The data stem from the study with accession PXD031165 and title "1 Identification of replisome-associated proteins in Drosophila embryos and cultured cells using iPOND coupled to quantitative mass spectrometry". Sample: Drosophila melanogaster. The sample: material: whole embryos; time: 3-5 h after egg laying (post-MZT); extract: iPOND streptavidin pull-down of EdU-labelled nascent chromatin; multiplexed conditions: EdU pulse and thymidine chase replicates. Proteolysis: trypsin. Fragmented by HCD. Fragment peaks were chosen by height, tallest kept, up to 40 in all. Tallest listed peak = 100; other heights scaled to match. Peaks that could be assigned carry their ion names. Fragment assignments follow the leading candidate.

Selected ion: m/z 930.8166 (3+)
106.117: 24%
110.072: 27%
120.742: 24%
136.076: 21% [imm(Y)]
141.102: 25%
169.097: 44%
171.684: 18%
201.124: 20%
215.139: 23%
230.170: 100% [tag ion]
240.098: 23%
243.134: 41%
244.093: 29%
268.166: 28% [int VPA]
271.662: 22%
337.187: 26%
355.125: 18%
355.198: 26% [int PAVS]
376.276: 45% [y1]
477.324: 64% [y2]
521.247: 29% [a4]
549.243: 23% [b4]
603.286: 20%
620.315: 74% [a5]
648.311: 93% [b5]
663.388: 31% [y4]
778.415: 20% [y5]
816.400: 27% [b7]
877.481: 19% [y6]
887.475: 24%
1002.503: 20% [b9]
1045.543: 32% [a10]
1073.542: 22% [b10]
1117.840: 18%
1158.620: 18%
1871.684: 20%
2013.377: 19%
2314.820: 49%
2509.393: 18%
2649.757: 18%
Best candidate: RDNYVPAVSALEQDIIEVDADTK[+229.1629] [strong, 90%]
Monoisotopic mass: 2789.4286 Da; Error: -0.2 ppm; Explained intensity: 54%; Bonds covered: 10 of 22; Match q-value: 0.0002; Protein: Small ribosomal subunit protein eS17 (RpS17, P17704); Species: Drosophila melanogaster